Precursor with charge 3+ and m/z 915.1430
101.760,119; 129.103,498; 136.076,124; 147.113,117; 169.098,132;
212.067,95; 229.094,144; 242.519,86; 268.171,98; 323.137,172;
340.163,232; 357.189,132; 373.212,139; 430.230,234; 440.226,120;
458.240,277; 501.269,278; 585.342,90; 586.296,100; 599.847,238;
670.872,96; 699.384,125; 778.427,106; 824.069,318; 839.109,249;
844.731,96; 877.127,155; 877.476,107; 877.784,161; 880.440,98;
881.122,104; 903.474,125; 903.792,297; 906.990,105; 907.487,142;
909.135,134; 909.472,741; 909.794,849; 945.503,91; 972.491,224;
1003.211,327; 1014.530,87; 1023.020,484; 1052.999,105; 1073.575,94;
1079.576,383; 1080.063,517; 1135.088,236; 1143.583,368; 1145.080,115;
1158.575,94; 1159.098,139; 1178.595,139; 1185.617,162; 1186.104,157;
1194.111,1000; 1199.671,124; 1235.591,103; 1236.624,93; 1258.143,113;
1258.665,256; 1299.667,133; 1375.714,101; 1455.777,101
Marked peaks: {"y1": 147.11, "y3": 373.21, "y4": 430.23, "y5": 501.27, "y11++": 599.85, "y14++": 778.43, "y17++": 972.49, "y18++": 1023.02, "y19++": 1079.58, "y20++": 1143.58, "y21++": 1194.11, "y22++": 1258.14, "y22+++": 839.11, "y23+++": 877.13, "b2": 229.09, "b3": 357.19, "b4": 458.24, "b5": 586.30, "b6": 699.38, "b21++": 1186.10, "y1-H2O": 129.10, "y20-NH3++": 1135.09, "y21-NH3++": 1185.62, "b2-NH3": 212.07, "b3-NH3": 340.16, "b4-H2O": 440.23, "parent-H2O+++": 909.14, "parent-NH3+++": 909.47}
Assignment: NNKTQITMQELEDSIERVIAGPEK
Conf.: almost certain, 99%
Not ruled out: none in contention
Mods: none
Molecular formula: C115H195N33O42S
Monoisotopic mass: 2742.3858 Da
Intensity explained: 55%
Protein: ATP-dependent zinc metalloprotease FtsH (ftsH, A0A1M6DXY9)
Position in protein: 382-405
Order taken from the database: M8-E10, L11-D13, S14-I19, P22-E23

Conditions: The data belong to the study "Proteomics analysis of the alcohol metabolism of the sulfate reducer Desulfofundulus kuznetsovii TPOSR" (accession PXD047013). The sample under study is from Desulfofundulus sp. TPOSR. Recorded for this sample: strain: TPOSR (DSM 110707); genome: GCF_011393055.1; material: cells; treatment: lactate (20 mM) as electron donor; time: mid-exponential phase. The protease here was trypsin. Fragmentation: HCD; instrument: Orbitrap Exploris 480.